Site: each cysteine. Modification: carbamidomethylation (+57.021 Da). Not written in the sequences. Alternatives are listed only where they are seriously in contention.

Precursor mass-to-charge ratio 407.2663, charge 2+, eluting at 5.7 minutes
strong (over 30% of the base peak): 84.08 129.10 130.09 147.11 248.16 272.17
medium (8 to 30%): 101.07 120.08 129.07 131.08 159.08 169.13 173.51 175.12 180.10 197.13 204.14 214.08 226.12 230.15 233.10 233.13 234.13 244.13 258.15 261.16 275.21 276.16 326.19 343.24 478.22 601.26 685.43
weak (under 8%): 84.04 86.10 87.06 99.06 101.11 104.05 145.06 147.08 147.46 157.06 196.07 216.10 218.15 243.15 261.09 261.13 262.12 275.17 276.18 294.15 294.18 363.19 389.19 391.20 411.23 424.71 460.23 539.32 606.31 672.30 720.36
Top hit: PQTVIKK
Match confidence: 0.55
Runners-up: KPVVDKK (0.05)
The evidence is split between these peptides.
Measured neutral mass: 812.518 Da
Assigned peaks under the best match:
y1+ +K: 147.11
y2+ +K: 275.21
b2+ +PQ: 226.12
b5+ +TVI: 539.32
y1-H2O+: 129.10
y1-NH3+: 130.09
imm Q-NH3: 84.04
imm K-NH3: 84.08
imm L/I: 86.10
imm Q: 101.07
imm K: 101.11

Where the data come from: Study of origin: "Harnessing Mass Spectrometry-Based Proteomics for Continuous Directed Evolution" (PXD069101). Organism of origin: Saccharomyces cerevisiae. Sample conditions: method: nano C18 LC, Orbitrap Fusion DDA, label-free. Digestion: trypsin. Fragmentation mode: HCD.